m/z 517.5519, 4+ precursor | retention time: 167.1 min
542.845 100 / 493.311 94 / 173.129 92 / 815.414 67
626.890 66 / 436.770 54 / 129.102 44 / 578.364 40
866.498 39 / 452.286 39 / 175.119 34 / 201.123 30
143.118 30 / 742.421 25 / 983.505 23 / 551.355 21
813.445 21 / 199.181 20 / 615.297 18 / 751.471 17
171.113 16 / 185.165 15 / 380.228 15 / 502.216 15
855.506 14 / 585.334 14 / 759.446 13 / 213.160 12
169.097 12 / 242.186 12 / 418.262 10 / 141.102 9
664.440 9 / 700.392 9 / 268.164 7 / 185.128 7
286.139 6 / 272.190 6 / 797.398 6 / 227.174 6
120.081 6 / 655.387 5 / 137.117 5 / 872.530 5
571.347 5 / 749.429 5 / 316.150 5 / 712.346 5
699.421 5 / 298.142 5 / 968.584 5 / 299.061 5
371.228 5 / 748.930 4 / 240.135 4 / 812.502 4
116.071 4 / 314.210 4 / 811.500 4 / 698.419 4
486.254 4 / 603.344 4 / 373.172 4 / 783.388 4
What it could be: {"SLLKEEDPAVLISEVLRR": "99%"}
Formula: C91H159N25O29 | Calculated monoisotopic mass: 2066.1736 Da | Matched intensity: 78% | Backbone bonds with an ion: 13 of 17 | Taxon: Homo sapiens | Observed mass: 2066.178 Da
Assignments: 175.119 is y1+, 272.190 is y4++, 759.446 is y6+, 380.228 is y6++, 872.530 is y7+, 436.770 is y7++, 493.311 is y8++, 542.845 is y9++, 578.364 is y10++, 626.890 is y11++, 418.262 is y11+++, 748.930 is y13++, 813.445 is y14++, 585.334 is y15+++, 201.123 is b2+, 314.210 is b3+, 571.347 is b5+, 700.392 is b6+, 815.414 is b7+, 983.505 is b9+, 655.387 is y5-NH3+, 742.421 is y6-NH3+, 855.506 is y7-NH3+, 968.584 is y8-NH3+, 797.398 is b7-H2O+, 173.129 is a2+, 141.102 is int. PA-CO, 143.118 is int. AV-CO, 169.097 is int. PA, 171.113 is int. AV, 185.165 is int. VL-CO, 199.181 is int. LL-CO, 213.160 is int. VL, 227.174 is int. LL, 242.186 is int. LK, 268.164 is int. PAV, 298.142 is int. SEV-H2O, 316.150 is int. SEV, 371.228 is int. LKE, 502.216 is int. KEED, 749.429 is y13++ isotope

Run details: This one is from Homo sapiens. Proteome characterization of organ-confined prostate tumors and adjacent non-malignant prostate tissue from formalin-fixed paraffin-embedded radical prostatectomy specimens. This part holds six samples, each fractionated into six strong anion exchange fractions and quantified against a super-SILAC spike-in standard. Conditions of this sample: material: prostate tissue, FFPE radical prostatectomy; extract: whole cell protein extract, FASP digest; method: super-SILAC spike-in, SAX fractionation, Q Exactive. Protease used: trypsin. Fragmentation used: HCD.